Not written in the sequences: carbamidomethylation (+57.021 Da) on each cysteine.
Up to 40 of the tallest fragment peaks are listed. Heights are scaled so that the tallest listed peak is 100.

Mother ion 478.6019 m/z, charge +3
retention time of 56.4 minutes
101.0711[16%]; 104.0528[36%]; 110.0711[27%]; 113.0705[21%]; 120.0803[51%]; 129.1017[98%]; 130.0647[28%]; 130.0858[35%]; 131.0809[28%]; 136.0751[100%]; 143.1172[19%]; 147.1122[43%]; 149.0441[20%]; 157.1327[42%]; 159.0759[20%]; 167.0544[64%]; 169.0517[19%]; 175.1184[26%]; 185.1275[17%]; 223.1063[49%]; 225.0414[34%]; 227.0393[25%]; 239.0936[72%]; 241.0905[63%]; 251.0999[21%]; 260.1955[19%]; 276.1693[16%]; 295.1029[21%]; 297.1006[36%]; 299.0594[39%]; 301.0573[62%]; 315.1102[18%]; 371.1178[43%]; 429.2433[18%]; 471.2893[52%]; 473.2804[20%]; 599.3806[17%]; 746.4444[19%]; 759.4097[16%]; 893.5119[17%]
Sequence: LAQSFKEVAEALK
Posterior probability: 90%
Competing matches: n/a
PTMs: none | Elemental formula: C65H108N16O20 | Precursor mass error: -6.1 ppm | Explained intensity: 24% | Species: Nitrospira moscoviensis
Marked peaks: 101.0711 is Q immonium, 120.0803 is F immonium, 129.1017 is y(1)-H2O, 130.0858 is y(1)-NH3, 147.1122 is y(1), 157.1327 is a(2), 185.1275 is b(2), 260.1955 is y(2), 759.4097 is y(7)

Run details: The material is from Nitrospira moscoviensis. Conditions of this sample: run type: fraction series; strain: M-1; genome: NZ_CP011801.1; material: cells; medium: NOB mineral salts medium with nitrite; setting: membrane bioreactor, steady state; extract: soluble protein fraction, high pH reversed-phase fractionated; fraction: high pH fraction 6. Protein cleavage by trypsin. Instrument of acquisition: Q Exactive.